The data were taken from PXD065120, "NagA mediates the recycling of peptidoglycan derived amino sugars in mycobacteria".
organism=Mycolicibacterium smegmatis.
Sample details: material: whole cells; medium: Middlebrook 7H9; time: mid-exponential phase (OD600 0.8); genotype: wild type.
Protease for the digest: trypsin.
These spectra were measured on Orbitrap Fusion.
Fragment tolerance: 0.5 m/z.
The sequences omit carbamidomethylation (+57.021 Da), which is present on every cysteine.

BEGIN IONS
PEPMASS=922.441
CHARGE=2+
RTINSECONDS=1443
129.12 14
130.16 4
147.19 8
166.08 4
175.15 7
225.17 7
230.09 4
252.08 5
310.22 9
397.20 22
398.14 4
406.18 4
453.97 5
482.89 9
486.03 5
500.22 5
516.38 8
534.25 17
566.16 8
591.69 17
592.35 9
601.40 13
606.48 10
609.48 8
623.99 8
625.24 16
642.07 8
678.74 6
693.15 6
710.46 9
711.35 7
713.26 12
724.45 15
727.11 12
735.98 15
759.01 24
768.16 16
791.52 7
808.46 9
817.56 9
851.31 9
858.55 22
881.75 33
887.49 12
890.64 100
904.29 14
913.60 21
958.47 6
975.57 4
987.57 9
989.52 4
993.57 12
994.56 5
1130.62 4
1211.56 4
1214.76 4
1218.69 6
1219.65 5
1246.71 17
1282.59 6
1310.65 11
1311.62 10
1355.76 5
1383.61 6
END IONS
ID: EAIHDGRVDM(+15.99)AVHSYK
Estimated probability: 90%
Modified residues: oxidation on M10 | Monoisotopic mass: 1842.8683 Da | Explained intensity: 30% | Species: Mycolicibacterium smegmatis | Observed mass: 1842.867 Da | Residues the ladder does not order: E1-D5, G6-D9, M10-A11
Peak assignments:
m/z 147.19: y1
m/z 310.22: y2
m/z 397.20: y3
m/z 534.25: y4
m/z 851.31: y7
m/z 566.16: b5
m/z 993.57: b9
m/z 1211.56: b11
m/z 606.48: b11^2
m/z 1310.65: b12
m/z 724.45: b13^2
m/z 768.16: b14^2
m/z 129.12: y1-H2O
m/z 516.38: y4-H2O
m/z 975.57: b9-H2O
m/z 1282.59: a12
m/z 913.60: precursor-H2O^2
m/z 398.14: y3 iso1
m/z 994.56: b9 iso1
m/z 1311.62: b12 iso1